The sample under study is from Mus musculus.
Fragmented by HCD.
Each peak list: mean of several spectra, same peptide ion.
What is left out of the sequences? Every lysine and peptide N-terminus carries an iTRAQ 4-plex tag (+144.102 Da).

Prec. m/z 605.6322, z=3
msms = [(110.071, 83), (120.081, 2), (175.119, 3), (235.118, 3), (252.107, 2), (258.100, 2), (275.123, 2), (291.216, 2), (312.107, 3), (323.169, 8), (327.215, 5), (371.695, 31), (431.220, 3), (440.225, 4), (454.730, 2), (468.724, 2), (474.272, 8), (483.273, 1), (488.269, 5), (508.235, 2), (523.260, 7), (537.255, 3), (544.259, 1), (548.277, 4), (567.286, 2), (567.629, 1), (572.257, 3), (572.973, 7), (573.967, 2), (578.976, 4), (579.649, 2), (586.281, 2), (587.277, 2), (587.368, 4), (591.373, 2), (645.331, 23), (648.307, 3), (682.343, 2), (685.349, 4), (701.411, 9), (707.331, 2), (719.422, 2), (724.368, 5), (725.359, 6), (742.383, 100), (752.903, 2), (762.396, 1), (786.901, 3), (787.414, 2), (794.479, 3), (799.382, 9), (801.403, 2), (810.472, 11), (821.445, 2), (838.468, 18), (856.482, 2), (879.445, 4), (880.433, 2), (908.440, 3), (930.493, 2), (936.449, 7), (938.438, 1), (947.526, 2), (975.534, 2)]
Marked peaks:
742.383,y7
110.071,immonium H
371.695,y7++
645.331,y6
838.468,b6-H3PO4
799.382,b5
701.411,b5-H3PO4
323.169,y6++
572.973,prec-H3PO4+++
936.449,b6
725.359,y7-NH3
488.269,b7-H3PO4++
724.368,y7-H2O
327.215,b2-H3PO4
440.225,y8++
879.445,y8
548.277,y5
685.349,b4
587.368,b4-H3PO4
235.118,int(HP)
537.255,b7++
175.119,y1
572.257,b3
908.440,a6
312.107,b1
431.220,y8-H2O++
975.534,b7-H3PO4
468.724,b6++
120.081,immonium F
275.123,int(HH)
252.107,int(NH)
544.259,a3
Sequence: S(ph)LFINHHPPGQTSR, probability 99%
Modified residues: phosphorylation on S1; Monoisotopic mass: 1813.8747 Da; Share of listed intensity explained: 81%; Cleavages seen: 9 of 13; Organism: Mus musculus